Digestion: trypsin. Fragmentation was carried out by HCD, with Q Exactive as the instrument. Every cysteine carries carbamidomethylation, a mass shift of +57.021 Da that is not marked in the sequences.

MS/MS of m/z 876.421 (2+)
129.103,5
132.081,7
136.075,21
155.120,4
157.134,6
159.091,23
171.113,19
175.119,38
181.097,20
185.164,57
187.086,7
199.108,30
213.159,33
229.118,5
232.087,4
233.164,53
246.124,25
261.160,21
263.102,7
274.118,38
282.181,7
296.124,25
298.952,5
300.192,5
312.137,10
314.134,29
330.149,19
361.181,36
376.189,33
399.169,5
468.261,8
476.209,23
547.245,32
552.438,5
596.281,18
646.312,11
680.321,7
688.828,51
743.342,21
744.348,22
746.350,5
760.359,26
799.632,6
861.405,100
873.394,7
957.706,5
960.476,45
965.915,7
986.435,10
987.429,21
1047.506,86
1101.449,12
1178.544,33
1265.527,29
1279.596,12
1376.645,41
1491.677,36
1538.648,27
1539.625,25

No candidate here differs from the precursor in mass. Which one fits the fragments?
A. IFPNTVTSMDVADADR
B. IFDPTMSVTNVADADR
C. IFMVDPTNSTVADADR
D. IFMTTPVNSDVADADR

Answer: B
Number of matched b and y ions: 8 for A, 16 for B, 8 for C and 8 for D.

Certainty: 0.99
Ions assigned:
y8 861.405
y10 1047.506
a2 233.164
y13^2 688.828
y9 960.476
y13 1376.645
y1 175.119
y3 361.181
y14 1491.677
y11 1178.544
b3 376.189
y5 547.245
int PT 199.108
int DPT 314.134
y7 760.359
int DPT-H2O 296.124
y4 476.209
b2 261.160
int PT-H2O 181.097
int PTM 330.149
int VA 171.113
y12 1279.596
y6 646.312
int PTM-H2O 312.137
y13-NH3^2 680.321
int FD 263.102
Another precursor seems to contribute: LVSWYDNEFGYSNR [z=2] - b2 213.159, b3 300.192, y5 596.281, y6 743.342, y8 986.435